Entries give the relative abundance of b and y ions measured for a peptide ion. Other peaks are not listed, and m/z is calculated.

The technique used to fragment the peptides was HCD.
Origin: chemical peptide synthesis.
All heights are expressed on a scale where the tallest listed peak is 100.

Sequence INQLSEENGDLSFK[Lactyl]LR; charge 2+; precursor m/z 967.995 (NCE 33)
175.1190 : 31 = y(1)
228.1343 : 38 = b(2)
288.2030 : 17 = y(2)
356.1928 : 84 = b(3)
469.2769 : 6 = b(4)
488.3191 : 12 = y(3)
635.3875 : 17 = y(4)
722.4196 : 34 = y(5)
835.5036 : 54 = y(6)
950.5306 : 7 = y(7)
1007.5520 : 32 = y(8)
1121.5950 : 47 = y(9)
1250.6376 : 41 = y(10)
1379.6802 : 34 = y(11)
1466.7122 : 100 = y(12)
1579.7963 : 33 = y(13)

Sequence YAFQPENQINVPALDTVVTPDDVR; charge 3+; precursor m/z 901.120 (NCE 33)
175.1190 : 35 = y(1)
235.1077 : 19 = b(2)
274.1874 : 97 = y(2)
382.1761 : 10 = b(3)
389.2143 : 16 = y(3)
510.2347 : 17 = b(4)
601.2940 : 28 = y(5)
702.3417 : 47 = y(6)
736.3301 : 4 = b(6)
801.4101 : 100 = y(7)
900.4785 : 24 = y(8)
978.4316 : 12 = b(8)
1001.5262 : 22 = y(9)
1091.5156 : 6 = b(9)
1116.5531 : 28 = y(10)
1205.5586 : 7 = b(10)
1229.6372 : 14 = y(11)
1300.6743 : 4 = y(12)
1304.6270 : 22 = b(11)
1397.7271 : 29 = y(13)
1496.7955 : 6 = y(14)

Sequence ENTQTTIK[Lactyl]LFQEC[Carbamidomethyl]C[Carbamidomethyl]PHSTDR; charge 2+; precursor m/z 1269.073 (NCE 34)
175.1190 : 42 = y(1)
244.0928 : 26 = b(2)
290.1459 : 14 = y(2)
345.1405 : 18 = b(3)
391.1936 : 28 = y(3)
473.1991 : 15 = b(4)
478.2256 : 59 = y(4)
574.2467 : 10 = b(5)
615.2845 : 12 = y(5)
712.3373 : 100 = y(6)
788.3785 : 7 = b(7)

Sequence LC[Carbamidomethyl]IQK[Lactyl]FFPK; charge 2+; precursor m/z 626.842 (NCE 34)
147.1128 : 59 = y(1)
244.1656 : 100 = y(2)
391.2340 : 51 = y(3)
538.3024 : 24 = y(4)
738.4185 : 45 = y(5)
866.4771 : 61 = y(6)
979.5612 : 81 = y(7)

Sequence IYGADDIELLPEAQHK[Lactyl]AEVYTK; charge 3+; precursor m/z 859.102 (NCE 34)
147.1128 : 12 = y(1)
248.1605 : 13 = y(2)
277.1547 : 19 = b(2)
334.1761 : 23 = b(3)
411.2238 : 17 = y(3)
510.2922 : 9 = y(4)
520.2402 : 2 = b(5)
524.2771 : 3 = y(8)^2+
623.8250 : 4 = y(10)^2+
635.2672 : 7 = b(6)
639.3348 : 4 = y(5)
710.3719 : 8 = y(6)
736.8726 : 62 = y(12)^2+
748.3512 : 4 = b(7)
793.4147 : 17 = y(13)^2+
849.9567 : 6 = y(14)^2+
877.3938 : 6 = b(8)
910.4880 : 11 = y(7)
914.4780 : 8 = y(15)^2+
971.0200 : 4 = y(16)^2+
990.4778 : 2 = b(9)
1028.5334 : 2 = y(17)^2+
1047.5469 : 17 = y(8)
1086.0470 : 2 = y(18)^2+
1103.5619 : 4 = b(10)
1150.0763 : 2 = y(20)^2+
1175.6055 : 9 = y(9)
1246.6426 : 8 = y(10)
1375.6852 : 4 = y(11)
1472.7380 : 100 = y(12)
1585.8220 : 15 = y(13)
1698.9061 : 4 = y(14)
1827.9487 : 4 = y(15)